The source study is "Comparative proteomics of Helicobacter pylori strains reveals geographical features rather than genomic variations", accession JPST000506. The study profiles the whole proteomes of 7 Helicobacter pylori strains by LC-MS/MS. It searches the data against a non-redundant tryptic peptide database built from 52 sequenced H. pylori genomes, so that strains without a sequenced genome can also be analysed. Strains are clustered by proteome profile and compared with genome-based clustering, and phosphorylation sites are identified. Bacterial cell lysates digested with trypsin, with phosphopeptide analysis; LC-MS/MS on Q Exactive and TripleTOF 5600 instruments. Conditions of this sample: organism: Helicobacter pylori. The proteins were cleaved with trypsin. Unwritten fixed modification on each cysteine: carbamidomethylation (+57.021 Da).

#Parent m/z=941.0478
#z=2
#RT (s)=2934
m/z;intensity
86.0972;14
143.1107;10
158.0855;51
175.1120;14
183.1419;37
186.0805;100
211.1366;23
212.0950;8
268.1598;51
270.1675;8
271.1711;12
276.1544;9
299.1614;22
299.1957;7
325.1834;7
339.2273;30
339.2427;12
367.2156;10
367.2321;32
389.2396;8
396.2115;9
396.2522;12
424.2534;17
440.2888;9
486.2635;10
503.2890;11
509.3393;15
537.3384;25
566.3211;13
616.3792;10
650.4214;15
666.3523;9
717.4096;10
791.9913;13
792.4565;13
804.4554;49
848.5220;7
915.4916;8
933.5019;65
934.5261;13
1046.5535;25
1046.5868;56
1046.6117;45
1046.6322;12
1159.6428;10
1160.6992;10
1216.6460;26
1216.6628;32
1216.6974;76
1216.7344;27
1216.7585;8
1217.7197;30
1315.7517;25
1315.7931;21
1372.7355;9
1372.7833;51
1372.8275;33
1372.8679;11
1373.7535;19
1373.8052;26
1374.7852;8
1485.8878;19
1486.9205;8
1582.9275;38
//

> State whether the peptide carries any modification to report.
None to report.

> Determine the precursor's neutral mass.
Subtract 1.00728 from the m/z and multiply the result by 2: 1880.081 Da.

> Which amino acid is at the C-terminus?
That is arginine (R).

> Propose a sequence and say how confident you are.
KAVPIGVGLIESTINLTR (fairly high, 90%)

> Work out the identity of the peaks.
[(503.2890, "y4"), (616.3792, "y5"), (804.4554, "y7"), (933.5019, "y8"), (1046.5868, "y9"), (1216.6974, "y11"), (1315.7517, "y12"), (1372.7833, "y13"), (1485.8878, "y14"), (1582.9275, "y15"), (509.3393, "b5"), (486.2635, "y4-NH3"), (915.4916, "y8-H2O"), (367.2321, "internal VPIG"), (424.2534, "internal PIGVG"), (537.3384, "internal PIGVGL"), (86.0972, "immonium L/I")]

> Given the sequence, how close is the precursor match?
The calculated value is m/z 941.0620, and the resulting error is -15.1 ppm.